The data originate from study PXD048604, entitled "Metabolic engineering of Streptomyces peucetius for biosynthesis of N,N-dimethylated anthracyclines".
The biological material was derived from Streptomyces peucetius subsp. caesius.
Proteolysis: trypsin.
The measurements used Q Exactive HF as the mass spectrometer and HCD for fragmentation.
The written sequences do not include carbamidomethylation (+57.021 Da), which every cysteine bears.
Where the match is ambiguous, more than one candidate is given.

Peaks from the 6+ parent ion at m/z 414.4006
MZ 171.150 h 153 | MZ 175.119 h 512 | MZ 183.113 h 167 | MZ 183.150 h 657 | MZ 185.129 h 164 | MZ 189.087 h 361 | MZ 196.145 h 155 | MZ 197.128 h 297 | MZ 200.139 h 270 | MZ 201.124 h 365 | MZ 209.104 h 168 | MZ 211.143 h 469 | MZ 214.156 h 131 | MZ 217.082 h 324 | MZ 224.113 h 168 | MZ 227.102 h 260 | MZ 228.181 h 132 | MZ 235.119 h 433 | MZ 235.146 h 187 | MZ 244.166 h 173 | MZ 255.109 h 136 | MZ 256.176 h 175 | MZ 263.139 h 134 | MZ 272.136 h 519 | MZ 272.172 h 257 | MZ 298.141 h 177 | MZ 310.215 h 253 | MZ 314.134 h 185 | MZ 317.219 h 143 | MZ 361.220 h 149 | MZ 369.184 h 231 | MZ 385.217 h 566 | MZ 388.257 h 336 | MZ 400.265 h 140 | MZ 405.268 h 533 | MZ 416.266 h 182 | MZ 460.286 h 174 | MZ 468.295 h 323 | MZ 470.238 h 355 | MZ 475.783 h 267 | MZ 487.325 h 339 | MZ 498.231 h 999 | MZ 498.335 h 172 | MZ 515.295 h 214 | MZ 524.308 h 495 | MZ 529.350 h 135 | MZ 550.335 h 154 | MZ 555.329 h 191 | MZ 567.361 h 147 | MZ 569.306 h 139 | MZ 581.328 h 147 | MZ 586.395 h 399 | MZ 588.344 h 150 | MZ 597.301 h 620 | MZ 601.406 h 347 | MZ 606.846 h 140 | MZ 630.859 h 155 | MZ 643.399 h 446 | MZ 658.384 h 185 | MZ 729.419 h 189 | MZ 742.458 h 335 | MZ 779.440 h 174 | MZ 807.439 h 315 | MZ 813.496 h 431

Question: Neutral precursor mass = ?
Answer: 2480.360 Da, the result of (m/z minus 1.00728) times 6.

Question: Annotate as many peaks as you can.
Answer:
y(2)	244.166
y(3)	400.265
y(4)	515.295
y(6)	742.458
y(7)	813.496
y(8)(2+)	475.783
y(9)(2+)	524.308
y(10)(2+)	581.328
y(11)(2+)	630.859
b(2)	272.136
b(3)	369.184
b(4)	498.231
b(5)	597.301
b(7)	807.439
b(2)-NH3	255.109
a(4)	470.238
a(5)	569.306
a(7)	779.440
internal VPL	310.215

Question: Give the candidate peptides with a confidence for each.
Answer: RDPEVPLVVSEVNPHAVKDRPK
Conf.: almost certain
Probably mixed in: QLVVAGIK [z=2] - y(3) 317.219, y(4) 388.257, y(5) 487.325, y(6) 586.395